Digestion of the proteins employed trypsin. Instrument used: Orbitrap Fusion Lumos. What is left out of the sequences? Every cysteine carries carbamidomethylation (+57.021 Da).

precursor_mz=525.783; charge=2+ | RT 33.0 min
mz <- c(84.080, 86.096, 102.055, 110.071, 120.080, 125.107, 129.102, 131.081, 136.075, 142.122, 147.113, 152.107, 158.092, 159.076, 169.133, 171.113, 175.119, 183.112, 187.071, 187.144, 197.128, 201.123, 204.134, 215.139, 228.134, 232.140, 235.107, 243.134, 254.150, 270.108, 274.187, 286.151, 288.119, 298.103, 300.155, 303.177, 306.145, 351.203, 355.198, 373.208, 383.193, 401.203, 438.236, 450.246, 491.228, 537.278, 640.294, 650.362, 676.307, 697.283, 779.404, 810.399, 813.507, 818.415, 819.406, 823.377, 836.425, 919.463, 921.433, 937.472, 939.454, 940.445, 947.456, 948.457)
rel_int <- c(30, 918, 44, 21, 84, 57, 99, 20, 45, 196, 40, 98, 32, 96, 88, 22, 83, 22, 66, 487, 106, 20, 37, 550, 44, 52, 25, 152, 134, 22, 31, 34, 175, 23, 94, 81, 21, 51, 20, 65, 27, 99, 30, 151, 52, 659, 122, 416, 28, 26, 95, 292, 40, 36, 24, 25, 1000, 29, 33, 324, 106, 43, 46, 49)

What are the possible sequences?
LTGEISFAGR
Assignment confidence: 99%

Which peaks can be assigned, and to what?
- 836.425: y8
- 86.096: imm(L/I)
- 537.278: y5
- 215.139: b2
- 187.144: a2
- 650.362: y6
- 937.472: y9
- 288.119: int(TGE)
- 450.246: y4
- 254.150: b3-H2O
- 197.128: b2-H2O
- 401.203: b4
- 159.076: int(TG)
- 779.404: y7
- 120.080: imm(F)
- 175.119: y1
- 303.177: y3
- 187.071: int(GE)
- 373.208: a4
- 232.140: y2
- 102.055: imm(E)
- 818.415: y8-H2O
- 286.151: y3-NH3
- 158.092: y1-NH3
- 919.463: y9-H2O
- 383.193: b4-H2O
- 235.107: int(SF)
- 819.406: y8-NH3
- 183.112: int(IS-H2O)
- 270.108: int(TGE-H2O)
- 306.145: int(SFA)
- 131.081: int(TG-CO)
- 201.123: int(IS)
Probable co-eluting peptide: LEGIDSSFGK (2+, m/z 526.77): y1 147.113, y2 204.134, b2 243.134, b3 300.155, y3 351.203, y4 438.236, y6 640.294, y8 810.399